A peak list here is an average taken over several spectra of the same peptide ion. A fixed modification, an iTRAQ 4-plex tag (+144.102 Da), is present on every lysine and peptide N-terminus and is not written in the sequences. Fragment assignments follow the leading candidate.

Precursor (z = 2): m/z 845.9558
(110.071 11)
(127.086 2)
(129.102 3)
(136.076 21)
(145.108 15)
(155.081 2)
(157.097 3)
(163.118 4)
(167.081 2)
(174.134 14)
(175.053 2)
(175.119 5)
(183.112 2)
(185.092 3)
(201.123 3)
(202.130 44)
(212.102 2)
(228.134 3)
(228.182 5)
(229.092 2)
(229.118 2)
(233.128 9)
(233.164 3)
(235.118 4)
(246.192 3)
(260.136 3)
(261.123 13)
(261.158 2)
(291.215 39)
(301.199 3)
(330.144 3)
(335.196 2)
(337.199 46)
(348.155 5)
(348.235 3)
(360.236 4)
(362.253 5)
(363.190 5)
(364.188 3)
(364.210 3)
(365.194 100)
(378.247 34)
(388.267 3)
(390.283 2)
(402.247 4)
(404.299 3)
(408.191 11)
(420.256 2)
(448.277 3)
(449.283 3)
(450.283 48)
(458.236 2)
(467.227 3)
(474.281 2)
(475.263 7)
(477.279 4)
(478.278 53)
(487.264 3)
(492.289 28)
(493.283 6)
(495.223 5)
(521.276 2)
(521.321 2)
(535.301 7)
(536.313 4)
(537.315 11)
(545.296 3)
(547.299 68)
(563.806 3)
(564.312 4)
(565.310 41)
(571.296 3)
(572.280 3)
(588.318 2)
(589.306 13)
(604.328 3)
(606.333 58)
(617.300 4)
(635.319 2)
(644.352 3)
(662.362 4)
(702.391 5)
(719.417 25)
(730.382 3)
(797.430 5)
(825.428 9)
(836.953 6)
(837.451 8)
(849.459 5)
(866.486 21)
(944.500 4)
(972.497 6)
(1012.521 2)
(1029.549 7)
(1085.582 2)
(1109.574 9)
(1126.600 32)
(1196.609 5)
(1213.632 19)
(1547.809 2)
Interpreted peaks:
291.215	y1 +K
378.247	y2 +S
492.289	y3 +N
606.333	y4 +N
719.417	y5 +I
866.486	y6 +F
1029.549	y7 +Y
1126.600	y8 +P
563.806	y8^2
1213.632	y9 +S
202.130	b1 +G
365.194	b2 +Y
478.278	b3 +I
565.310	b4 +S
662.362	b5 +P
825.428	b6 +Y
972.497	b7 +F
1085.582	b8 +I
360.236	y2-H2O
474.281	y3-H2O
475.263	y3-NH3
588.318	y4-H2O
589.306	y4-NH3
702.391	y5-NH3
849.459	y6-NH3
1012.521	y7-NH3
1109.574	y8-NH3
1196.609	y9-NH3
547.299	b4-H2O
644.352	b5-H2O
174.134	a1
337.199	a2
450.283	a3
537.315	a4
797.430	a6
944.500	a7
836.953	precursor-H2O^2
157.097	int. SP-CO
167.081	int. SP-H2O
183.112	int. IS-H2O
185.092	int. SP
201.123	int. IS
228.134	int. IN
229.092	int. NN
233.128	int. PY-CO
233.164	int. FI-CO
261.123	int. PY
261.158	int. FI
330.144	int. SPY-H2O
348.155	int. SPY
364.188	int. YIS
408.191	int. PYF
495.223	int. SPYF
521.276	int. PYFI
635.319	int. PYFIN
136.076	immonium Y
145.108	tag ion
837.451	precursor-H2O^2 M+1
Call: GYISPYFINNSK
Conf.: 99%
PTMs: only the fixed ones
Calculated monoisotopic mass: 1689.8970 Da

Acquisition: Material from Plasmodium falciparum was analysed. Ions fragmented via HCD.